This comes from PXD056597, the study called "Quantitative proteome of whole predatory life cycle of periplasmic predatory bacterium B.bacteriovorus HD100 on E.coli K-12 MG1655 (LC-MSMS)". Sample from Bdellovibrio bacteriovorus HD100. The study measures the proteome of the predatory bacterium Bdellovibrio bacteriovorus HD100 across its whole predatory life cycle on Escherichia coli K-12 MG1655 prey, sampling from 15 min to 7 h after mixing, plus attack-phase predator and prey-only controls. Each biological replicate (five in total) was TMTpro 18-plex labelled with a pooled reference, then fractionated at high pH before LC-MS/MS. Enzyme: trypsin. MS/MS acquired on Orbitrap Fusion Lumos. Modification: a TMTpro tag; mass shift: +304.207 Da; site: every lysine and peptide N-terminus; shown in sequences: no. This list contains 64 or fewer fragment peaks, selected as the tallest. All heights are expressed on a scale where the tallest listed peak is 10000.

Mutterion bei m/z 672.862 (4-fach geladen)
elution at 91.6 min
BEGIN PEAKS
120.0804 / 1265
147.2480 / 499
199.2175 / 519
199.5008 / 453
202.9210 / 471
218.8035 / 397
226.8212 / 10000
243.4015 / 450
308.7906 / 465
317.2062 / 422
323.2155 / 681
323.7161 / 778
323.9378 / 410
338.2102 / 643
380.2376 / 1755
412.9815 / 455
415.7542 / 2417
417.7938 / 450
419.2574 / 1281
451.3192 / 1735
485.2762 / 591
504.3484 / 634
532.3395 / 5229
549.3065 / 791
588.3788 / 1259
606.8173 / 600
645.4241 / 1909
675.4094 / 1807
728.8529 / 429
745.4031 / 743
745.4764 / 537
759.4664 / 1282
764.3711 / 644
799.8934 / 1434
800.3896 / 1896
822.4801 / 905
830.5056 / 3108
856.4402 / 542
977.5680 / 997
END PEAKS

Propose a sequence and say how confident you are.
NLINAFLAAEDDQFFSHK [very strong]

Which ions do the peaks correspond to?
b2 = 532.3395, b5 = 830.5056, b3 = 645.4241, y11^2 isotope = 800.3896, y3 = 675.4094, y1 = 451.3192, y11^2 = 799.8934, b4 = 759.4664, b1 = 419.2574, immonium F = 120.0804, y2 = 588.3788, b6 = 977.5680, y4 = 822.4801, y6^2 = 549.3065, y10^2 = 764.3711, y3^2 = 338.2102, a2 = 504.3484, y7^2 = 606.8173, y5^2 = 485.2762, y12^2 = 856.4402, y9^2 = 728.8529

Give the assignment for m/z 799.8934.
Peak at m/z 799.8934, assigned y11^2: the last 11 residues (AAEDDQFFSHK), charge 2+.

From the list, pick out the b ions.
b1, b2, b3, b4, b5 and b6.

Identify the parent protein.
Penicillin-binding protein 1A (mrcA, Q6MRC8), residues 82 to 99.

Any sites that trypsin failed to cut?
Count: 0.